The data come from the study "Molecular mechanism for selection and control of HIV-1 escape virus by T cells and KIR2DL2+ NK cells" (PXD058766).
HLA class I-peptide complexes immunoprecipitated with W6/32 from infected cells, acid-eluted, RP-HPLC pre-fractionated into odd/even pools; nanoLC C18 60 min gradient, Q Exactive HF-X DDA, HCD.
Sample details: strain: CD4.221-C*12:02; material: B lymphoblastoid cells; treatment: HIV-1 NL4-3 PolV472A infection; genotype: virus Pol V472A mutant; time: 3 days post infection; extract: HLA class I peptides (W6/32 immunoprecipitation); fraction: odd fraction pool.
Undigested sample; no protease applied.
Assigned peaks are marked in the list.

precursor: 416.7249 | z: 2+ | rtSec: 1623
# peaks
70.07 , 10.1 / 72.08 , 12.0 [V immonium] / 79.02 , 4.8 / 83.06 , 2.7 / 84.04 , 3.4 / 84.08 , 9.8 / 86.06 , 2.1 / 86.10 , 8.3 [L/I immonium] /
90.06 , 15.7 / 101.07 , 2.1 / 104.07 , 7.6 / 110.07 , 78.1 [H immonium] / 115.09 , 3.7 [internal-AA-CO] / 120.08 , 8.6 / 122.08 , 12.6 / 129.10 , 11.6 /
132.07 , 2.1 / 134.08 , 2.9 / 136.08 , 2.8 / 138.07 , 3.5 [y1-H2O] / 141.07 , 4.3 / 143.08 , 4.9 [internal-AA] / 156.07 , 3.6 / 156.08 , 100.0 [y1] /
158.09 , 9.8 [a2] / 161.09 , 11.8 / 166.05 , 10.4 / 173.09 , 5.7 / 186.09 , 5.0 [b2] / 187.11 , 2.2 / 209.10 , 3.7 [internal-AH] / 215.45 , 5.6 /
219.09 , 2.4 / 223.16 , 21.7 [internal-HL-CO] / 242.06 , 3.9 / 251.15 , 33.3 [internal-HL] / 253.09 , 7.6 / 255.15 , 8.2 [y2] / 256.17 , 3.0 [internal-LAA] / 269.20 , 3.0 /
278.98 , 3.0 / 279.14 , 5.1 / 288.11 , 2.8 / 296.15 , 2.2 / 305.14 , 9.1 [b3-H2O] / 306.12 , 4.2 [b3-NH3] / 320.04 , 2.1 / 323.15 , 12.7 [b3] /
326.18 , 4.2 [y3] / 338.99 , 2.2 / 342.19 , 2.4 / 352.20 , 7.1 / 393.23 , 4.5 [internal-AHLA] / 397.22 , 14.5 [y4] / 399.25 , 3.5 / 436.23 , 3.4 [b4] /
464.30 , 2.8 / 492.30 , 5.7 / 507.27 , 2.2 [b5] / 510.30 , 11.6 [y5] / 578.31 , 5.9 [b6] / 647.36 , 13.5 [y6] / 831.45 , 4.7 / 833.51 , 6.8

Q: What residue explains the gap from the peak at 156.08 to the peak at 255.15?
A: The difference is 99.07, which corresponds to valine (V), residue mass 99.07.

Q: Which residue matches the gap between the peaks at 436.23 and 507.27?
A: The gap amounts to 71.04; the matching residue is alanine (A) at residue mass 71.04.

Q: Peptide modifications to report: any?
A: The answer is no.

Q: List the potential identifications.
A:
1. NAHLAAVH | high

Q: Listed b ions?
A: b2, b3, b4, b5 and b6.

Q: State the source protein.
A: Vimentin-type intermediate filament-associated coiled-coil protein (VMAC, Q2NL98, Homo sapiens), residues 13 to 20.